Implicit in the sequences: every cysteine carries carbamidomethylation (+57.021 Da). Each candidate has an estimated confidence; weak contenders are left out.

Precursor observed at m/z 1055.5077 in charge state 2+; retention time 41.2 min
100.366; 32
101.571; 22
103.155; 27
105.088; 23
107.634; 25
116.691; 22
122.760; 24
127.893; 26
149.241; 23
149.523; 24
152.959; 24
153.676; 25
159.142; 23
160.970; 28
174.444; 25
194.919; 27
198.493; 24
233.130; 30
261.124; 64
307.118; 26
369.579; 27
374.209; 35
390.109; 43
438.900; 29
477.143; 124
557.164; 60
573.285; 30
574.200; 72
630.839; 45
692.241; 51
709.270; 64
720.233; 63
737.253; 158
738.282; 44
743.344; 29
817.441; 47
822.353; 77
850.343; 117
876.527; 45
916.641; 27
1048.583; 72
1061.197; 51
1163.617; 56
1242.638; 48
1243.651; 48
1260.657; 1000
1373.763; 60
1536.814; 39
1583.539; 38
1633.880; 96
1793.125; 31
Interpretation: SCDNPYIPN[Deamidated]GDYSPLRIK (confidence 0.90)
Mods: deamidation on N9
Theoretical neutral mass: 2108.9837 Da
Error: +8.1 ppm
Cleavages seen: 7 of 17
Protein: Complement factor H (CFH, P08603)
Protein positions: 266-283
Taxon: Homo sapiens
Observed mass: 2109.001 Da
Stretches of unproven order: S1-N4, G10-D11, Y12-K18
Labelled peaks:
mz,ion
233.130,internal PY-CO
261.124,internal PY
374.209,internal PYI
390.109,internal CDN
477.143,b4
557.164,b5-NH3
574.200,b5
630.839,y11^2
709.270,a6
720.233,b6-NH3
737.253,b6
817.441,y14^2
822.353,a7
850.343,b7
876.527,y7
1048.583,y9
1163.617,y10
1242.638,y11-H2O
1243.651,y11-NH3
1260.657,y11
1373.763,y12
1536.814,y13
1633.880,y14

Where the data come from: The sample comes from Homo sapiens. The proteins had been digested by trypsin. The experiment used HCD for fragmentation.